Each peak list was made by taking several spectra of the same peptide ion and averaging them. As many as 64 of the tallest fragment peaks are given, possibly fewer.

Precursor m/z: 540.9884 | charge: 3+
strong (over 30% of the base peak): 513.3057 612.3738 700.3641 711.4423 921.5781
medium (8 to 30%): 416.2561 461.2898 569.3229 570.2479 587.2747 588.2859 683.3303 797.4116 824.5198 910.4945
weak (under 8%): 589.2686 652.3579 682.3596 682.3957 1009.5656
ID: MILDNLPLVVPIQR
P(correct): 0.99
Could also be: -
Mods: none
Elemental formula: C74H129N19O19S
Matched intensity: 94%
Cleavages seen: 7 of 13
Order not shown by the fragments: M1-N5, I12-R14
Assignments: 416.2561 = y3+; 513.3057 = y4+; 612.3738 = y5+; 711.4423 = y6+; 824.5198 = y7+; 921.5781 = y8+; 461.2898 = y8++; 587.2747 = b5+; 700.3641 = b6+; 797.4116 = b7+; 910.4945 = b8+; 1009.5656 = b9+; 570.2479 = b5-NH3+; 682.3596 = b6-H2O+; 683.3303 = b6-NH3+; 588.2859 = b5+ isotope

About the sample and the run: The sample analysed here came from Zea mays. Note that fragmentation was by CID.